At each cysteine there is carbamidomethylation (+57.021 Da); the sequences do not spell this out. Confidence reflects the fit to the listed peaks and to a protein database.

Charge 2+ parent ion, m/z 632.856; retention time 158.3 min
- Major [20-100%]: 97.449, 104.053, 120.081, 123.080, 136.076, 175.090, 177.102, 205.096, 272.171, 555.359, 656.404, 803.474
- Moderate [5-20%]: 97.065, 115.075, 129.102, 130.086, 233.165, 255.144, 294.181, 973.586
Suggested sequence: GFSGLFTGLIPR, probability 99%
PTMs: none | Molecular formula: C60H93N15O15 | Calculated mass: 1263.6976 Da | Intensity explained: 65% | Bonds covered: 6 of 11 | Protein match: Mitochondrial glutathione transporter SLC25A40 (Slc25a40, Q8BGP6) | Protein's organism: Mus musculus | Neutral mass: 1263.697 Da
Fragment matches: 272.171 = y(2); 555.359 = y(5); 656.404 = y(6); 803.474 = y(7); 973.586 = y(9); 205.096 = b(2); 255.144 = y(2)-17; 177.102 = a(2); 120.081 = F immonium

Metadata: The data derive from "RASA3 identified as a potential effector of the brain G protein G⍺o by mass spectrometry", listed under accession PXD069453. The sample is from Mus musculus. Conditions of this sample: material: whole brain lysate immunoprecipitate; treatment: anti-Gαo IP, GDP; dose: 100 µM nucleotide; extract: gel plug in-gel tryptic digest. Digestion enzyme: trypsin. Measured on Q Exactive Plus.